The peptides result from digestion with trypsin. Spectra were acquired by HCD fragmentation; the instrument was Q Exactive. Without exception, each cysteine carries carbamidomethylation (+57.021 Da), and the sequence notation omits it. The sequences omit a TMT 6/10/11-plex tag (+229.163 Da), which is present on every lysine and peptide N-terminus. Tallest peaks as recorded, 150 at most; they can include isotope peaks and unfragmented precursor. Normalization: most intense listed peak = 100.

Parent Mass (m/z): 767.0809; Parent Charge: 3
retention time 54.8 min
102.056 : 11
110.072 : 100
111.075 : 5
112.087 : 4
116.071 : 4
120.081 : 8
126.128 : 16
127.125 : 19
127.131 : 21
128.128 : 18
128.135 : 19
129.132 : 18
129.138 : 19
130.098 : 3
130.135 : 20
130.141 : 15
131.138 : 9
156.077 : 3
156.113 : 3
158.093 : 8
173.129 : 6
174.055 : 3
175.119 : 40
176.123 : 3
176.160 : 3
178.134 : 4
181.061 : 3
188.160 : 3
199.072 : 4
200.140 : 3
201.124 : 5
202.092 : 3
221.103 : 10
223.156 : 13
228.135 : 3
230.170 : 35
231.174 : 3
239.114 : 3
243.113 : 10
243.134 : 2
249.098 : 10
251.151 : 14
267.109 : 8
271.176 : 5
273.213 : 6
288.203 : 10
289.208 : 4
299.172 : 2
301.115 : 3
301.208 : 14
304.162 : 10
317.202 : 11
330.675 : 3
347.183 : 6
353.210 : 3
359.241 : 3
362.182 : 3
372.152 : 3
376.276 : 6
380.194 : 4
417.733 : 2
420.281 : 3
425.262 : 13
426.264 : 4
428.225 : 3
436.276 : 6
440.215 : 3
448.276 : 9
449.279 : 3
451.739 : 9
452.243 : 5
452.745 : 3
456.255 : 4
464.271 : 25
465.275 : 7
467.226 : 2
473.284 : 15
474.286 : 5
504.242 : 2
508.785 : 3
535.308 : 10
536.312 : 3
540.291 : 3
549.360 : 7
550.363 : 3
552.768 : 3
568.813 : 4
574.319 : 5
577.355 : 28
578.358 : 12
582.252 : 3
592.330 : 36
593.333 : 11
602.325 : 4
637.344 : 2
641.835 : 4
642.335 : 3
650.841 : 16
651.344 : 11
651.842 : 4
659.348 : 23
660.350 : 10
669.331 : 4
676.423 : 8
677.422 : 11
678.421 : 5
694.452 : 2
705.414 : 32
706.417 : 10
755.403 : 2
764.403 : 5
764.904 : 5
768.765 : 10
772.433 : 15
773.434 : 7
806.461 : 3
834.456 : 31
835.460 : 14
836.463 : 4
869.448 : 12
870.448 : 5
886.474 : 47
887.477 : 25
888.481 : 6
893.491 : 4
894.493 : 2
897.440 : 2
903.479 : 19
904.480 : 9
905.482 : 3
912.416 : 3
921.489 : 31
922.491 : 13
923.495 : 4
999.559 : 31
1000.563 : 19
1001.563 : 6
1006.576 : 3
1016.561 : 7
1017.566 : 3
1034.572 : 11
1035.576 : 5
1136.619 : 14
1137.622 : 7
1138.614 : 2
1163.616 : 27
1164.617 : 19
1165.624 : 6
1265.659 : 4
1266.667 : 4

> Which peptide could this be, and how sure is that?
1. AFSGLESLEHLNLGENAIR [0.99]

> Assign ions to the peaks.
- imm. E, 102.06
- imm. H, 110.07
- imm. H+i, 111.08
- imm. R-NH3, 112.09
- imm. F, 120.08
- reporter ion, 126.13
- reporter ion, 127.13
- reporter ion, 127.13
- reporter ion, 128.13
- reporter ion, 128.14
- reporter ion, 129.13
- reporter ion, 129.14
- reporter ion, 130.14
- reporter ion, 130.14
- reporter ion, 131.14
- y1-NH3, 158.09
- int. SL-CO, 173.13
- y1, 175.12
- y1+i, 176.12
- int. LN-CO, 200.14
- int. SL, 201.12
- int. HL-CO, 223.16
- int. LN, 228.14
- whole tag, 230.17
- whole tag+i, 231.17
- int. EH-CO, 239.11
- int. LE, 243.13
- int. EH-H2O, 249.10
- int. HL, 251.15
- int. EH, 267.11
- y2-NH3, 271.18
- a1, 273.21
- y2, 288.20
- y2+i, 289.21
- int. NAI, 299.17
- int. GEN, 301.12
- b1, 301.21
- y3, 359.24
- int. LEH-H2O, 362.18
- int. GENA, 372.15
- int. LEH, 380.19
- a2, 420.28
- b2, 448.28
- b2+i, 449.28
- y4-NH3, 456.26
- int. SLEH, 467.23
- y4, 473.28
- y4+i, 474.29
- b3, 535.31
- b3+i, 536.31
- y10²⁺, 568.81
- b4-H2O, 574.32
- b4, 592.33
- b4+i, 593.33
- y5, 602.33
- b10-H2O²⁺, 641.84
- b10-H2O²⁺+i, 642.34
- b10²⁺, 650.84
- b10²⁺+i, 651.34
- b10²⁺+2i, 651.84
- y6, 659.35
- y6+i, 660.35
- a5, 677.42
- a5+i, 678.42
- b5, 705.41
- b5+i, 706.42
- y7-NH3, 755.40
- b12²⁺, 764.40
- b12²⁺+i, 764.90
- y7, 772.43
- y7+i, 773.43
- a6, 806.46
- b6, 834.46
- b6+i, 835.46
- b6+2i, 836.46
- y8-NH3, 869.45
- y8-NH3+i, 870.45
- y8, 886.47
- y8+i, 887.48
- y8+2i, 888.48
- a7, 893.49
- a7+i, 894.49
- b7-H2O, 903.48
- b7-H2O+i, 904.48
- b7-H2O+2i, 905.48
- b7, 921.49
- b7+i, 922.49
- b7+2i, 923.50
- y9, 999.56
- y9+i, 1000.56
- y9+2i, 1001.56
- a8, 1006.58
- b8-H2O, 1016.56
- b8-H2O+i, 1017.57
- b8, 1034.57
- b8+i, 1035.58
- y10, 1136.62
- y10+i, 1137.62
- b9, 1163.62
- b9+i, 1164.62
- b9+2i, 1165.62
- y11, 1265.66
- y11+i, 1266.67

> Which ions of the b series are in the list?
b1, b2, b3, b4, b5, b6, b7, b8, b9, b10 and b12.

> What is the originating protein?
Leucine-rich repeats and immunoglobulin-like domains protein 1 (Lrig1, P70193), residues 403 to 421.